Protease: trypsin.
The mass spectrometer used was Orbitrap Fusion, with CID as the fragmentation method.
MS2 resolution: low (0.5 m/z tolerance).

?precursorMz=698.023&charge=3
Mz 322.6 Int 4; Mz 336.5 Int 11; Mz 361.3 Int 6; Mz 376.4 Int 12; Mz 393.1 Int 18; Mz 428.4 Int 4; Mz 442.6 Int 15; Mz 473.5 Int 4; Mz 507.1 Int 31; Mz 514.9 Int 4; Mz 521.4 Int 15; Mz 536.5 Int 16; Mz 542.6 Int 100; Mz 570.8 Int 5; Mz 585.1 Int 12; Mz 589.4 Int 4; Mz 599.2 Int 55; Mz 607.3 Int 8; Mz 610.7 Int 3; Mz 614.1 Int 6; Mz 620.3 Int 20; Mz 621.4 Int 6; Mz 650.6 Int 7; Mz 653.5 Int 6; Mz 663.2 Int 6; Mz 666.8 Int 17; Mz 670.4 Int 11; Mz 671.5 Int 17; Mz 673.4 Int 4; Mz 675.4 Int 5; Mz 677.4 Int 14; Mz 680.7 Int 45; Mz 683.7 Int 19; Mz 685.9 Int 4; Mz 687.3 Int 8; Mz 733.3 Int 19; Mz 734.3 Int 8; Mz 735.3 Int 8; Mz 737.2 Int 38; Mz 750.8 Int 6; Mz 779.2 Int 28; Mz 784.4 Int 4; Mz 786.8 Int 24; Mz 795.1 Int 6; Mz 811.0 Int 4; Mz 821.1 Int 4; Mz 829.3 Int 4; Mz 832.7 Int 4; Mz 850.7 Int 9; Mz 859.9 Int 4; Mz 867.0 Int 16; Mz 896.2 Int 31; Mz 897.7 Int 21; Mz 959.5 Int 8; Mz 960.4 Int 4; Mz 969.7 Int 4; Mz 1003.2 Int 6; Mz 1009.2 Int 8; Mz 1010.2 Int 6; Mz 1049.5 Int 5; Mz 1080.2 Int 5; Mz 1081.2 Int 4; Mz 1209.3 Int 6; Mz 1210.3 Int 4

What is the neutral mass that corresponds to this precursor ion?
Applying (m/z − 1.00728) × 3 yields 2091.047 Da.

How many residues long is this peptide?
The peptide has 16 residues.

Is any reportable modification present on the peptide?
Yes. Reportable: a TMT 6/10/11-plex tag on the N-terminus, carbamidomethylation on C1 and carbamidomethylation on C13.

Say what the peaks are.
361.3 y3; 521.4 y4; 620.3 y5; 733.3 y6; 896.2 y7; 336.5 b4²⁺; 784.4 b5; 393.1 b5²⁺; 442.6 b6²⁺; 507.1 b7²⁺; 542.6 b8²⁺; 599.2 b9²⁺; 680.7 b10²⁺; 737.2 b11²⁺; 786.8 b12²⁺; 959.5 b15²⁺; 671.5 b4 or b10-H2O²⁺; 621.4 y5 M+1; 734.3 y6 M+1

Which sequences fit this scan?
[TMT6plex]-C[Carbamidomethyl]GSHLVEALYLVC[Carbamidomethyl]GER
Match confidence: confident

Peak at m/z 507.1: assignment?
The ion b7²⁺ gives the peak at m/z 507.1; it corresponds to the first 7 residues (CGSHLVE), charge 2+.